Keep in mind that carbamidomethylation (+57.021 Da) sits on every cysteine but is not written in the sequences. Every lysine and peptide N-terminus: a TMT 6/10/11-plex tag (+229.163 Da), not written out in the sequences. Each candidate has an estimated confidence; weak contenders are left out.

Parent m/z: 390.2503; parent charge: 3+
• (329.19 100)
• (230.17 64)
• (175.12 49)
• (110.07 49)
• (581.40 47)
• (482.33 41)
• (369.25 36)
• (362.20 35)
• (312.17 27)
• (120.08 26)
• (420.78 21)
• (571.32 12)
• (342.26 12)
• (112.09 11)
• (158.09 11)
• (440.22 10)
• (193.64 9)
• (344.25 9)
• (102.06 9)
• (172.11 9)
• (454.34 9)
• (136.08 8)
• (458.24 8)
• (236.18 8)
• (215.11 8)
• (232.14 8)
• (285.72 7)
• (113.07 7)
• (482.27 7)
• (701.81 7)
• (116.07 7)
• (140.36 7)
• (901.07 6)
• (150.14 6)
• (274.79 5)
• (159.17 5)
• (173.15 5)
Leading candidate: RLVLEPGR
Certainty: 99%
Mods: only the fixed ones
Error: -0.0 ppm
Explained intensity: 62%
Cleavages seen: 6 of 7
Stretches of unproven order: L2-V3
Interpreted peaks:
102.06 immonium E
112.09 immonium R-NH3
158.09 y1-NH3
175.12 y1
193.64 b1²⁺
215.11 y2-NH3
230.17 intact tag
232.14 y2
312.17 y3-NH3
329.19 y3
420.78 b5²⁺
440.22 y4-H2O
458.24 y4
482.33 b2-NH3
571.32 y5
581.40 b3-NH3

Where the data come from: The analysed material came from Homo sapiens. Lysate mix (HEK293, K-562, placenta, HepG2) incubated with kinobeads and inhibitor dose series (30 uM start, 5-fold dilution); TMT labelled, no offline fractionation, Orbitrap LC-MS/MS. The sample: material: lysate mix of HEK293, K-562, HepG2 cells and placenta; method: kinobeads pull-down, TMT labelled. Digestion protease: trypsin.